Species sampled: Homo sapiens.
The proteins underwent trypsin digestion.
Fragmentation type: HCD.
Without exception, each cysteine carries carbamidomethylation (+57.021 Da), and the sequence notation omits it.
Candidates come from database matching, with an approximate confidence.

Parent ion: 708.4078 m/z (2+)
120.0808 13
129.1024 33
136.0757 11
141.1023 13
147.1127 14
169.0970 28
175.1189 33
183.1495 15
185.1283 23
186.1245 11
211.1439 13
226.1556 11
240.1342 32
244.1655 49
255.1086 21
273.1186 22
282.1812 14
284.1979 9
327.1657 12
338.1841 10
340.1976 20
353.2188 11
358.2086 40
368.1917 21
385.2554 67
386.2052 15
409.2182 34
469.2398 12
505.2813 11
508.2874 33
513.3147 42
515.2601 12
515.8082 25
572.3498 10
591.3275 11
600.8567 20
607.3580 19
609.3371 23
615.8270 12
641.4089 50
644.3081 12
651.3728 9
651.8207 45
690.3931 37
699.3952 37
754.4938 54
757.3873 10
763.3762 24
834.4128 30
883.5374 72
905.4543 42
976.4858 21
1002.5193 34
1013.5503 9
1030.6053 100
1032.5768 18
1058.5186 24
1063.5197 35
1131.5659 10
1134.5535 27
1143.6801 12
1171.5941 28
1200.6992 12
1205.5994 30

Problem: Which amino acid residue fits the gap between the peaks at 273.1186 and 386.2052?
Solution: Difference 113.0866, in line with leucine or isoleucine (L/I) (residue mass 113.0841).

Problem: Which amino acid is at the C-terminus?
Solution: R, that is, arginine.

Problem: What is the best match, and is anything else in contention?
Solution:
* GGTGLFELKQPLR (0.99)

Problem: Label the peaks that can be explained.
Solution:
m/z 120.0808: immonium F
m/z 175.1189: y1
m/z 183.1495: internal PL-28
m/z 211.1439: internal PL
m/z 255.1086: b4-18
m/z 273.1186: b4
m/z 358.2086: a5
m/z 368.1917: b5-18
m/z 385.2554: y3
m/z 386.2052: b5
m/z 513.3147: y4
m/z 515.2601: b6-18
m/z 515.8082: y8^2
m/z 572.3498: y9^2
m/z 600.8567: y10^2
m/z 641.4089: y5
m/z 644.3081: b7-18
m/z 651.3728: y11^2
m/z 699.3952: precursor-18^2
m/z 754.4938: y6
m/z 757.3873: b8-18
m/z 883.5374: y7
m/z 1013.5503: b10-18
m/z 1030.6053: y8
m/z 1143.6801: y9
m/z 1200.6992: y10

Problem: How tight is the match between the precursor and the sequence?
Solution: Taking 708.4039 as the calculated m/z, the error equals +5.5 ppm.